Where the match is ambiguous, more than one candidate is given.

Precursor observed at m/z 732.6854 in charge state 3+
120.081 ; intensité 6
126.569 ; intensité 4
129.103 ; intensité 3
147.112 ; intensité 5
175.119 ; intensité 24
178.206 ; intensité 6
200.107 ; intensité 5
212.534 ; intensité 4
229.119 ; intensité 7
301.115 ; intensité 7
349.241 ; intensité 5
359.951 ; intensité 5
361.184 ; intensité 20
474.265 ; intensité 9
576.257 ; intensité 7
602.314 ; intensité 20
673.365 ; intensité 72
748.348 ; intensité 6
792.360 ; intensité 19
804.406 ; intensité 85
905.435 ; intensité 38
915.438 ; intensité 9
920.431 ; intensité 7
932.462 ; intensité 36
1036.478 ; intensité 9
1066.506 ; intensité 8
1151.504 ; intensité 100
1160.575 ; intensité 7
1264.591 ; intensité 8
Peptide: FEREETIMDLQMAQLADR
P(correct): 99%
Molecular formula: C92H150N26O32S2
Calculated monoisotopic mass: 2195.0351 Da
Backbone bonds with an ion: 10 of 17
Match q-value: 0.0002
From protein: Uncharacterized protein LOC113508955 (LOC113508955, A0A7E5X420)
Residues: 95-112
Measured neutral mass: 2195.034 Da
Stretches of unproven order: F1-T6, A13-Q14, A16-D17
Annotated peaks: 175.119 -> y1 +R, 361.184 -> y3 +AD, 474.265 -> y4 +L, 673.365 -> y6 +AQ, 804.406 -> y7 +M, 932.462 -> y8 +Q, 1160.575 -> y10 +DL, 792.360 -> b6, 905.435 -> b7 +I, 1036.478 -> b8 +M, 1151.504 -> b9 +D, 576.257 -> b9++, 1264.591 -> b10 +L, 915.438 -> y8-NH3, 229.119 -> int DL, 120.081 -> imm. F

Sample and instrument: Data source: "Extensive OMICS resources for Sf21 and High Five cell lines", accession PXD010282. The study covers Spodoptera frugiperda and Trichoplusia ni. Sample conditions: strain: High Five; material: cells; extract: tryptic peptides, high pH reversed-phase prefractionated; method: MaxQuant Andromeda peak list, HCD FTMS. The proteins were cleaved with trypsin. The software merged each recognised isotope cluster into one peak at charge 1.